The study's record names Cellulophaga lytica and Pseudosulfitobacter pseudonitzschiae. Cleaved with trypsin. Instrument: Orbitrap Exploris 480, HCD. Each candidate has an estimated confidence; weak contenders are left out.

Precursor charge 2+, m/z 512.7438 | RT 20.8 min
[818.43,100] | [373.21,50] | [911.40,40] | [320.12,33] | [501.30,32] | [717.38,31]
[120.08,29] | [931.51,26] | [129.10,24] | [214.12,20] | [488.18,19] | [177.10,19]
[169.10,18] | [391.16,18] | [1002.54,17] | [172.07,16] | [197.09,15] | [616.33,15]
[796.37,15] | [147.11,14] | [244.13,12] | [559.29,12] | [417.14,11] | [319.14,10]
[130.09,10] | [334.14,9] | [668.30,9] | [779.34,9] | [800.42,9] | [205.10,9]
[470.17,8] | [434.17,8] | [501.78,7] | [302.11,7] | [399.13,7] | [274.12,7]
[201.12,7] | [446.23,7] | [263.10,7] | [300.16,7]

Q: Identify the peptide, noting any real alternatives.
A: IDQENFMK
Match confidence: very strong
Lower-ranked matches: none

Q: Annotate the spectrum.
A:
911.40  y7+
120.08  immonium F
129.10  y1-H2O+
796.37  y6+
147.11  y1+
130.09  y1-NH3+
668.30  y5+
779.34  y6-NH3+
201.12  a2+

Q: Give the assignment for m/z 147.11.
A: The signal at m/z 147.11 corresponds to y1+, namely the last residue (K), charge 1+.

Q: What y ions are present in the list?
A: y1, y5, y6 and y7.

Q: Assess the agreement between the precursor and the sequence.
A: Calculated m/z: 512.7420; error: +3.4 ppm.